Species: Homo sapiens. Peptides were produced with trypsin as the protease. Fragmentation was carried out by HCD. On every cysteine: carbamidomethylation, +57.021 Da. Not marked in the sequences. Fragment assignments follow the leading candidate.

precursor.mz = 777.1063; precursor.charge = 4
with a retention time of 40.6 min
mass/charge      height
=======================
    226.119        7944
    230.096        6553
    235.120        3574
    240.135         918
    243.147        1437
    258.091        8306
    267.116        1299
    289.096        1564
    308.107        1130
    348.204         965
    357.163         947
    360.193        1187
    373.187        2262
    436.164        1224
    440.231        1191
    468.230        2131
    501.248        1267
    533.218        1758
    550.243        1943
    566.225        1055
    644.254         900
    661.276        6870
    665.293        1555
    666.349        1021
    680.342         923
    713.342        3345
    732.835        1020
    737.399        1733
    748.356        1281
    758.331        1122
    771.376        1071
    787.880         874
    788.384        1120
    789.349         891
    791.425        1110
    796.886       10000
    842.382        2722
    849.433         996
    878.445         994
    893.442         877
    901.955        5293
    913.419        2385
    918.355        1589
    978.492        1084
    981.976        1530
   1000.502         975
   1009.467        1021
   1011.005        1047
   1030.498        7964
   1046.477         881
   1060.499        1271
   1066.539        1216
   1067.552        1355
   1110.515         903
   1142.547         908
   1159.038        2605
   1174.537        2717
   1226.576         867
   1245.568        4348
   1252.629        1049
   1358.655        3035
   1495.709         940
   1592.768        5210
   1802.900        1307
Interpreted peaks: {"y5": 713.342, "y6 +E": 842.382, "y7 +A": 913.419, "y8 +F": 1060.499, "y9 +N": 1174.537, "y10 +A": 1245.568, "y11 +L": 1358.655, "y12 +H": 1495.709, "y12++": 748.356, "y13 +P": 1592.768, "y13++": 796.886, "y15 +PL": 1802.900, "y15++": 901.955, "y16++ +C": 981.976, "y17++ +P": 1030.498, "y18++ +C": 1110.515, "y19++ +P": 1159.038, "b3 +GAP": 226.119, "b5 +QF": 501.248, "b6 +C": 661.276, "y13-H2O++": 787.880, "y15-NH3++": 893.442, "b6-NH3": 644.254, "internal-PC-CO": 230.096, "internal-PH": 235.120, "internal-PC": 258.091, "internal-CQ": 289.096, "internal-FC": 308.107, "internal-LPH": 348.204, "internal-PQF": 373.187, "internal-QFC": 436.164, "internal-PCPL": 468.230, "internal-PQFC": 533.218, "internal-PQFCQP": 758.331, "y13-H2O++ isotope": 788.384}
Putative peptide: GAPQFCQPCPCPLPHLANFAESCYRK 98%
Modified residues: only the fixed ones
Formula: C135H201N39O38S4
Theoretical neutral mass: 3104.3878 Da
Mass error: +2.7 ppm
Bonds covered: 17 of 25
Organism: Homo sapiens
Neutral mass: 3104.396 Da
Residues the ladder does not order: G1-P3, Q4-F5, P12-L13, S22-K26